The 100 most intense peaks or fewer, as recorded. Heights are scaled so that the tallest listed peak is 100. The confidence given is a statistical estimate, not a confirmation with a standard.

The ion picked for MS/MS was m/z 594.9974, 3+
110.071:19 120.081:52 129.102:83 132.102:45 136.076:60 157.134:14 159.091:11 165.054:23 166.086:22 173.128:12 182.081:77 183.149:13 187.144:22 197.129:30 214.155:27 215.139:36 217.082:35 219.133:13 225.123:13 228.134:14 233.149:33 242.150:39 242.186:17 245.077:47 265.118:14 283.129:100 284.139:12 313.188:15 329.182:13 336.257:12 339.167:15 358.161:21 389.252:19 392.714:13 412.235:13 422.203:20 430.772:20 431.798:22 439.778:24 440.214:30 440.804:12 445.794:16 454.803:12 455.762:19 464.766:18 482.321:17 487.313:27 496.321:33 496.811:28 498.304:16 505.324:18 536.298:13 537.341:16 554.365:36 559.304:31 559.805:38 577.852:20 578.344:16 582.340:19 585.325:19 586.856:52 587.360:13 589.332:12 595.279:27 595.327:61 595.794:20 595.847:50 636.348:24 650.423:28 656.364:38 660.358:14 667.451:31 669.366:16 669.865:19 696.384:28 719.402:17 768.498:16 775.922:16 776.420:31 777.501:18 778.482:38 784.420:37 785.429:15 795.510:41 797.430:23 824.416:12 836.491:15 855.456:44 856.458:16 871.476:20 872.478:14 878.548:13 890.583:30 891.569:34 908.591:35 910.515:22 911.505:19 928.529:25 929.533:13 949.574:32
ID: DELKVAQAPWKAVNTL
Probability correct: 99%
Alternative assignments: none close
Modifications: none
Formula: C81H131N21O24
Calculated monoisotopic mass: 1781.9676 Da
Error: +1.6 ppm
Share of listed intensity explained: 26%
Cleavages seen: 9 of 15
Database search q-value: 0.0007
Protein: Carbamoyl-phosphate synthase [ammonia], mitochondrial (CPS1, P31327)
Observed mass: 1781.970 Da
Ion assignments: 245.077 -> b_2, 132.102 -> y_1, 855.456 -> b_8, 656.364 -> b_6, 784.420 -> b_7, 215.139 -> y_2-H2O, 217.082 -> a_2, 233.149 -> y_2, 696.384 -> int(PWKAVN), 928.529 -> y_8, 910.515 -> y_8-H2O, 358.161 -> b_3, 455.762 -> y_8-H2O++, 585.325 -> b_5, 911.505 -> y_8-NH3, 582.340 -> int(PWKAV), 669.865 -> b_12++ isotope, 464.766 -> y_8++, 775.922 -> b_14++, 856.458 -> b_8 isotope, 669.366 -> b_12++, 785.429 -> b_7 isotope, 660.358 -> b_12-H2O++, 392.714 -> b_7++, 929.533 -> y_8 isotope, 329.182 -> y_3-H2O, 412.235 -> int(PWK), 159.091 -> immonium W
Likely interfering peptide: QLIKAIQLTY (2+), giving 182.081 -> y_1, 242.150 -> b_2, 283.129 -> y_2, 554.365 -> b_5, 667.451 -> b_6, 795.510 -> b_7, 836.491 -> y_7, 908.591 -> b_8, 949.574 -> y_8

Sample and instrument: The sample was taken from Homo sapiens. Sample conditions: extract: HLA-I bound peptides (immunoprecipitation). The spectra come from peptides that were not subjected to protease digestion. How were the spectra acquired? On Orbitrap Fusion Lumos, using HCD.